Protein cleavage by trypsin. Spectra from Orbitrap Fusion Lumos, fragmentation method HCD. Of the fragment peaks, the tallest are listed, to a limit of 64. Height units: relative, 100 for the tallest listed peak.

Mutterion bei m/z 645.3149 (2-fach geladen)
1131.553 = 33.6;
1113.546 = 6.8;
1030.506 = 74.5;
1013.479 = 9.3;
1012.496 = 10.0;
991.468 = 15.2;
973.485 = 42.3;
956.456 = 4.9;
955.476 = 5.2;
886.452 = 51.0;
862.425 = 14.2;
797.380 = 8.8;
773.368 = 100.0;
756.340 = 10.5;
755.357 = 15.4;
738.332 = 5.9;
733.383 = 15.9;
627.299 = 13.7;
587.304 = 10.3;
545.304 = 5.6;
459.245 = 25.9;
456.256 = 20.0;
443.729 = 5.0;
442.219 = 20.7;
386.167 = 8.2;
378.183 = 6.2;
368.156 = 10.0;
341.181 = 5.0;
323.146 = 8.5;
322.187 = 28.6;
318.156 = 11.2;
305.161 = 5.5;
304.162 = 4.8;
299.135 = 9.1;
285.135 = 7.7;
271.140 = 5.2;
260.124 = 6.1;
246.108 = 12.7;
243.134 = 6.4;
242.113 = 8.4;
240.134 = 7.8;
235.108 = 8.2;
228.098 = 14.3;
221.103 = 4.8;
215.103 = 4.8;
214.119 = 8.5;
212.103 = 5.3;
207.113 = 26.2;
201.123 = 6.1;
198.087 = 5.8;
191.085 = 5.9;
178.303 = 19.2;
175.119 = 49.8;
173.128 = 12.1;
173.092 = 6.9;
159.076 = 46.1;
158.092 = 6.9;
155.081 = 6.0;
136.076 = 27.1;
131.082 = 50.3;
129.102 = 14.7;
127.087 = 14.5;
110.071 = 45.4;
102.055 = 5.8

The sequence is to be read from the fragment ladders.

Neutral mass 1288.615 Da (precursor m/z 645.3149, 2+).

The y series goes from the C-terminus, and its starting value is water plus a proton (19.018):
y1 175.119: +156.101 = R
y2 322.187: +147.068 = F
y3 459.245: +137.058 = H
y4 587.304: +128.059 = Q
y? 773.368: +186.064 = tentatively W, or A + D, or E + G, order unknown
y? 886.452: +113.084 = L/I
y? 973.485: +87.033 = S
y? 1030.506: +57.021 = G
y? 1131.553: +101.047 = T
Last y -> MH+ (whole peptide): 158.07 = tentatively A + S, or G + T, order unknown

The b series goes from the N-terminus, and its starting value is a proton (1.007):
b2 159.076: +158.069 = tentatively A + S, or G + T, order unknown
b3 260.124: +101.048 = T

So far the sequence reads <158.069>TGSL<186.064>QHFR, with masses in place of the unread parts. L = Leu or Ile.

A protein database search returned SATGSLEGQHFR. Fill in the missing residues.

Gap 158.069 -> SA (158.069)
Gap 186.064 -> EG (186.064)
Calculated mass 1288.616 Da; observed 1288.615 Da.

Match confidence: 99%
Fragment matches: immonium E (102.06), immonium H (110.07), a(2) (131.08), int(AT-H2O) (155.08), y(1)-NH3 (158.09), b(2) (159.08), int(AT) (173.09), int(SL-CO) (173.13), y(1) (175.12), int(SL) (201.12), int(TGS-H2O) (228.10), b(3)-H2O (242.11), int(LE) (243.13), int(TGS) (246.11), b(3) (260.12), int(HF) (285.14), b(4)-H2O (299.14), y(2)-NH3 (305.16), y(2) (322.19), int(GQH) (323.15), y(6)-H2O^2 (378.18), b(5)-H2O (386.17), y(3)-NH3 (442.22), y(7)^2 (443.73), y(3) (459.25), y(4) (587.30), y(5)-NH3 (627.30), y(6)-H2O (755.36), y(6)-NH3 (756.34), y(6) (773.37), y(7) (886.45), y(8)-H2O (955.48), y(8)-NH3 (956.46), y(8) (973.49), y(9)-H2O (1012.50), y(9)-NH3 (1013.48), y(9) (1030.51), y(10)-H2O (1113.55), y(10) (1131.55)